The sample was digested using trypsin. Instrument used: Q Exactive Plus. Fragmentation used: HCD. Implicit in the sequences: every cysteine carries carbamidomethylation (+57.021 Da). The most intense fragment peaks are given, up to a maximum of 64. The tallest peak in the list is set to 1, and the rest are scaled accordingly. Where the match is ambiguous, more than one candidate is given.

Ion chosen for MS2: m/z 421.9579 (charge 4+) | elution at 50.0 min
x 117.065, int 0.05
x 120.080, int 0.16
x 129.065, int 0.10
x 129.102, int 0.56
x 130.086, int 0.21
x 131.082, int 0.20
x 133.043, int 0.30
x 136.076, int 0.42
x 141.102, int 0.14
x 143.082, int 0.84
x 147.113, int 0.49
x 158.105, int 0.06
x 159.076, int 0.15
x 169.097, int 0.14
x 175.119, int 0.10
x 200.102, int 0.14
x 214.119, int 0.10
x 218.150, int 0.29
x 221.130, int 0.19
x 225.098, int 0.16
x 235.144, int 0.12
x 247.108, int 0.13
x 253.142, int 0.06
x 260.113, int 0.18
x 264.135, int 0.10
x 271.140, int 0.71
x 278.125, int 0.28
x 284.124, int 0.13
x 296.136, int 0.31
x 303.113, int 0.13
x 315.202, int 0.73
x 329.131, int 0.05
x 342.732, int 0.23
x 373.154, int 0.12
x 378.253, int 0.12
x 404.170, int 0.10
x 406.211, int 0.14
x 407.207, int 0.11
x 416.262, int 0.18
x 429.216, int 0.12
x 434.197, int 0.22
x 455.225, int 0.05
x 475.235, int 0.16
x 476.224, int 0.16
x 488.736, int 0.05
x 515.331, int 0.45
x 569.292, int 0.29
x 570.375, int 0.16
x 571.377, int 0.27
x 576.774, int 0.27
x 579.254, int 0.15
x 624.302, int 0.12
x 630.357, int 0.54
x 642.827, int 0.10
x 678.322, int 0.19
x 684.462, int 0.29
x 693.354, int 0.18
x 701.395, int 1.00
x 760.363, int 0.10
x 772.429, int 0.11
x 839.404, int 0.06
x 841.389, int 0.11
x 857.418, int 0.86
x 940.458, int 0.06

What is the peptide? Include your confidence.
AAQYVASHPGEVCPAK
ID confidence: 0.99
Other contenders: nothing close

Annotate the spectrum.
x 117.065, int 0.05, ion none
x 120.080, int 0.16, ion none
x 129.065, int 0.10, ion none
x 129.102, int 0.56, ion y1-H2O
x 130.086, int 0.21, ion y1-NH3
x 131.082, int 0.20, ion none
x 133.043, int 0.30, ion C(cam) immonium
x 136.076, int 0.42, ion Y immonium
x 141.102, int 0.14, ion none
x 143.082, int 0.84, ion b2
x 147.113, int 0.49, ion y1
x 158.105, int 0.06, ion y3++
x 159.076, int 0.15, ion none
x 169.097, int 0.14, ion none
x 175.119, int 0.10, ion none
x 200.102, int 0.14, ion none
x 214.119, int 0.10, ion none
x 218.150, int 0.29, ion y2
x 221.130, int 0.19, ion none
x 225.098, int 0.16, ion none
x 235.144, int 0.12, ion none
x 247.108, int 0.13, ion none
x 253.142, int 0.06, ion none
x 260.113, int 0.18, ion none
x 264.135, int 0.10, ion none
x 271.140, int 0.71, ion b3
x 278.125, int 0.28, ion internal ASH-H2O
x 284.124, int 0.13, ion internal PGE
x 296.136, int 0.31, ion internal ASH
x 303.113, int 0.13, ion none
x 315.202, int 0.73, ion y3
x 329.131, int 0.05, ion none
x 342.732, int 0.23, ion none
x 373.154, int 0.12, ion none
x 378.253, int 0.12, ion none
x 404.170, int 0.10, ion none
x 406.211, int 0.14, ion none
x 407.207, int 0.11, ion none
x 416.262, int 0.18, ion none
x 429.216, int 0.12, ion y8++
x 434.197, int 0.22, ion none
x 455.225, int 0.05, ion none
x 475.235, int 0.16, ion y4
x 476.224, int 0.16, ion none
x 488.736, int 0.05, ion y9-H2O++
x 515.331, int 0.45, ion none
x 569.292, int 0.29, ion none
x 570.375, int 0.16, ion none
x 571.377, int 0.27, ion none
x 576.774, int 0.27, ion y11++
x 579.254, int 0.15, ion none
x 624.302, int 0.12, ion none
x 630.357, int 0.54, ion none
x 642.827, int 0.10, ion none
x 678.322, int 0.19, ion none
x 684.462, int 0.29, ion none
x 693.354, int 0.18, ion none
x 701.395, int 1.00, ion none
x 760.363, int 0.10, ion y7
x 772.429, int 0.11, ion none
x 839.404, int 0.06, ion y8-H2O
x 841.389, int 0.11, ion none
x 857.418, int 0.86, ion y8
x 940.458, int 0.06, ion none
Probable second peptide in the scan: AAADVQLR (2+), giving 175.119 (y1), 214.119 (b3), 416.262 (y3), 515.331 (y4), 630.357 (y5), 701.395 (y6), 772.429 (y7)